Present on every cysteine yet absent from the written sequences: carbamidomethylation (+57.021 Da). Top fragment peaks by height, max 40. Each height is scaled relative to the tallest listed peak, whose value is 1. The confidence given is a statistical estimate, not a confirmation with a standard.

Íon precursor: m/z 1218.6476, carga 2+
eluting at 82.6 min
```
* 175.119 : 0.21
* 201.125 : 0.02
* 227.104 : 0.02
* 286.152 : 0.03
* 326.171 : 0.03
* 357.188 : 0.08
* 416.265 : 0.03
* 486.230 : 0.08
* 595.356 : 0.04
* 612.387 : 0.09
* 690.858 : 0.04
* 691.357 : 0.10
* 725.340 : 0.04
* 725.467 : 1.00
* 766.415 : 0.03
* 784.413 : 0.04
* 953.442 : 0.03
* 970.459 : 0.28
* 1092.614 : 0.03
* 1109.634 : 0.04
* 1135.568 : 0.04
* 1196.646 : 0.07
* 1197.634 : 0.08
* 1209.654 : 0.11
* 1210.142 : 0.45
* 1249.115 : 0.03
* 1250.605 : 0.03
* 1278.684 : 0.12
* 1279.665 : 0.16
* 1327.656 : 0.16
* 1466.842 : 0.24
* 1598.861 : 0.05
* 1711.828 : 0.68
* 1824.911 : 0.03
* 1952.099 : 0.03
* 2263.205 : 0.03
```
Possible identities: {"RAEELGQGEPLFPATDLPVIQR": "90%"}
Modifications: none | Precursor error: -0.1 ppm | Intensity explained: 80% | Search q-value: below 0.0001 | Protein: GST N-terminal domain-containing protein (MXAN_6790, Q1CXG6) | Protein's organism: Myxococcus xanthus | Precursor neutral mass: 2435.281 Da
Peak annotations: [(175.12, "y1"), (416.27, "y3"), (612.39, "y5"), (725.47, "y6"), (1109.63, "y10"), (1466.84, "y13"), (357.19, "b3"), (486.23, "b4"), (970.46, "b9"), (1327.66, "b12"), (1711.83, "b16"), (1824.91, "b17"), (286.15, "y2-17"), (595.36, "y5-17"), (1092.61, "y10-17"), (953.44, "b9-17"), (1209.65, "p-18(2+)"), (1210.14, "p-17(2+)"), (227.10, "internal EP"), (326.17, "internal DLP")]

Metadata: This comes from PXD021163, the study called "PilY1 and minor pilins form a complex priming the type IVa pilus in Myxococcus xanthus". Organism of origin: Myxococcus xanthus DK 1622. Sample details: strain: DK1622 derivative. Proteolysis: trypsin. Acquisition was done on Q Exactive.